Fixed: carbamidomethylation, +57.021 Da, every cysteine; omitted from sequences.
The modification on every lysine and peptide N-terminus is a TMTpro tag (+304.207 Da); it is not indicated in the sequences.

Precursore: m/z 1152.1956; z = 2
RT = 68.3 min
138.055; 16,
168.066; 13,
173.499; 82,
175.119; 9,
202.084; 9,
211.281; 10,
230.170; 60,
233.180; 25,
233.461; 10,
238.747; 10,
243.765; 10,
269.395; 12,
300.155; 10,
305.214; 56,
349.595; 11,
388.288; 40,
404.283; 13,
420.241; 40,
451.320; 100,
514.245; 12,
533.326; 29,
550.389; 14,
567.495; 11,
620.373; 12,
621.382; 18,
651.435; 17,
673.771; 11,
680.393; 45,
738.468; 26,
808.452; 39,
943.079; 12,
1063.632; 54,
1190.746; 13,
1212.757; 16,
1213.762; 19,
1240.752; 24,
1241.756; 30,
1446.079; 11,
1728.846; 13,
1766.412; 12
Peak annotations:
y1	451.32
y2	550.39
y3	651.44
y4	738.47
y7	1063.63
b1	420.24
b2	533.33
b3	680.39
b4	808.45
b5	1240.75
a5	1212.76
intact tag	305.21
a5 M+1	1213.76
b5 M+1	1241.76
Proposed sequence: DLFQKPEVSTVK
Certainty: 0.99
Mods: only the fixed ones | Molecular formula: C87[13C]21H178N18[15N]6O29 | Theoretical neutral mass: 2302.3718 Da | Precursor error: +2.1 ppm | Share of listed intensity explained: 53% | Cleavages seen: 9 of 11 | Protein's organism: Rattus norvegicus | Residues the ladder does not order: P6-V8

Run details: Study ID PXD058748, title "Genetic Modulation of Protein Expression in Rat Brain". Species sampled: Rattus norvegicus. Protease used: trypsin. Run on Orbitrap Fusion, fragmented with HCD.